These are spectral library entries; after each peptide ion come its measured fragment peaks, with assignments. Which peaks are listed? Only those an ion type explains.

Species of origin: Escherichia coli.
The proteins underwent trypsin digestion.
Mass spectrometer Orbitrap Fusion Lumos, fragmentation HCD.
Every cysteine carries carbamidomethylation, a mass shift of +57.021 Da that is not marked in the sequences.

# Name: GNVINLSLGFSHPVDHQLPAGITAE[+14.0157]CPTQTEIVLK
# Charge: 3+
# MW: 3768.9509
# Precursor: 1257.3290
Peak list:
(172.072) 27 (b2)
(226.119) 9 (internal-PAG)
(228.135) 8 (internal-IN)
(243.146) 12 (a3)
(260.198) 21 (y2)
(271.141) 67 (b3)
(339.204) 13 (internal-QLP)
(359.267) 19 (y3)
(384.225) 19 (b4)
(472.351) 14 (y4)
(481.243) 11 (b5-NH3)
(498.269) 16 (b5)
(594.327) 14 (b6-NH3)
(611.353) 26 (b6)
(680.375) 9 (b7-H2O)
(681.360) 9 (b7-NH3)
(690.360) 16 (internal-PVDHQL)
(702.442) 8 (y6)
(793.459) 16 (b8-H2O)
(868.491) 8 (b9)
(908.464) 48 (b17++)
(921.491) 55 (y17++)
(956.498) 14 (b18-NH3++)
(965.006) 100 (b18++)
(978.032) 13 (y18++)
(1015.560) 9 (b10)
(1028.602) 57 (y9)
(1049.050) 16 (b20++)
(1049.555) 29 (b20++ isotope)
(1077.561) 16 (b21++)
(1110.590) 15 (y20++)
(1134.104) 28 (b22++)
(1134.605) 64 (b22++ isotope)
(1176.125) 16 (b23-NH3++)
(1184.627) 12 (b23++)
(1188.632) 48 (y10)
(1211.141) 10 (b24-H2O++)
(1220.148) 25 (b24++)
(1222.635) 9 (b12-NH3)
(1239.653) 28 (b12)
(1251.324) 14 (precursor-H2O+++)
(1251.657) 42 (precursor-NH3+++)
(1266.166) 32 (y23++)
(1291.676) 26 (b25++)
(1331.693) 39 (y11)
(1334.695) 12 (y24++)
(1371.692) 20 (b26++)
(1372.194) 39 (b26++ isotope)
(1378.213) 10 (y25++)
(1378.714) 26 (y25++ isotope)
(1402.728) 28 (y12)
(1435.772) 9 (b14)
(1451.740) 18 (y26++)
(1471.243) 8 (y27-H2O++)
(1480.257) 49 (y27++)
(1503.777) 60 (y13)
(1536.803) 12 (y28++)
(1537.302) 25 (y28++ isotope)
(1550.800) 19 (b15)
(1580.315) 38 (y29++)
(1616.863) 10 (y14)
(1636.860) 14 (y30++)
(1673.881) 21 (y15)
(1687.866) 8 (b16)
(1693.882) 21 (y31++)
(1694.380) 52 (y31++ isotope)
(1815.917) 12 (b17)
(1841.972) 82 (y17)
(1929.001) 27 (b18)
(1930.005) 38 (b18 isotope)
(1955.059) 15 (y18)
Match confidence: 0.90

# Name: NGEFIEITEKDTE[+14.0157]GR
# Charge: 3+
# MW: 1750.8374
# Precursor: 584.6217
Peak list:
(155.046) 3 (b2-NH3)
(172.072) 15 (b2)
(187.072) 1 (internal-GE)
(215.140) 2 (internal-IT)
(232.141) 1 (y2)
(233.166) 5 (internal-FI-CO)
(243.135) 3 (internal-IE)
(261.161) 3 (internal-FI)
(277.119) 1 (internal-EF)
(283.105) 1 (b3-H2O)
(284.089) 6 (b3-NH3)
(301.115) 24 (b3)
(334.141) 3 (internal-GEF)
(360.189) 2 (y6++)
(375.200) 2 (y3)
(390.204) 3 (internal-EFI)
(415.705) 1 (y7-H2O++)
(424.711) 2 (y7++)
(430.174) 1 (b4-H2O)
(431.158) 4 (b4-NH3)
(448.184) 4 (b4)
(475.235) 10 (y8++)
(476.248) 5 (y4)
(484.586) 4 (y12+++)
(531.777) 13 (y9++)
(544.242) 2 (b5-NH3)
(561.268) 1 (b5)
(578.618) 19 (precursor-H2O+++)
(587.293) 8 (y10-H2O++)
(591.275) 8 (y5)
(596.298) 46 (y10++)
(652.840) 49 (y11++)
(717.369) 2 (y12-H2O++)
(719.369) 10 (y6)
(726.375) 100 (y12++)
(781.890) 5 (y13-H2O++)
(790.896) 27 (y13++)
(819.407) 27 (y14++)
(848.413) 7 (y7)
(949.461) 15 (y8)
(1062.545) 6 (y9)
(1173.577) 2 (y10-H2O)
(1191.587) 8 (y10)
Match confidence: 0.90

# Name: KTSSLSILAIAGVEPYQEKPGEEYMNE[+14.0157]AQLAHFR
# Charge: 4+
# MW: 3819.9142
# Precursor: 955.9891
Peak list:
(175.119) 6 (y1)
(233.129) 11 (internal-PY-CO)
(261.124) 6 (internal-PY)
(322.189) 10 (y2)
(357.178) 6 (internal-AGVE)
(389.183) 19 (internal-PYQ)
(415.755) 6 (b8++)
(451.273) 19 (b9++)
(459.248) 12 (y3)
(507.815) 11 (b10++)
(517.300) 6 (b5)
(518.226) 8 (internal-EPYQ)
(530.286) 15 (y4)
(543.334) 9 (b11++)
(571.845) 13 (b12++)
(643.369) 12 (y5)
(646.322) 9 (internal-PYQEK)
(717.417) 19 (b7)
(771.429) 17 (y6)
(817.722) 40 (y20+++)
(830.502) 19 (b8)
(842.465) 23 (y7)
(860.736) 7 (y21+++)
(893.758) 5 (y22+++)
(901.538) 53 (b9)
(903.424) 25 (y15++)
(912.766) 9 (y23+++)
(913.101) 17 (y23+++ isotope)
(936.444) 14 (y24+++)
(951.488) 10 (precursor-H2O++++)
(951.736) 18 (precursor-NH3++++)
(951.985) 31 (precursor-NH3++++ isotope)
(952.239) 23 (precursor-NH3++++ 2nd isotope)
(967.470) 11 (y16++)
(967.969) 15 (y16++ isotope)
(974.139) 7 (y25+++)
(985.528) 10 (y8)
(1014.623) 29 (b10)
(1031.988) 8 (y17++)
(1085.659) 20 (b11)
(1087.513) 7 (y18-NH3++)
(1096.018) 8 (y18++)
(1099.567) 14 (y9)
(1142.681) 35 (b12)
(1177.551) 8 (y19++)
(1217.565) 14 (y20-NH3++)
(1226.078) 100 (y20++)
(1230.609) 10 (y10)
(1241.749) 14 (b13)
(1281.592) 14 (y21-H2O++)
(1290.598) 36 (y21++)
(1340.134) 7 (y22++)
(1368.645) 30 (y23++)
(1370.794) 26 (b14)
(1393.672) 5 (y11)
(1404.164) 26 (y24++)
(1805.835) 22 (y15)
Match confidence: 0.90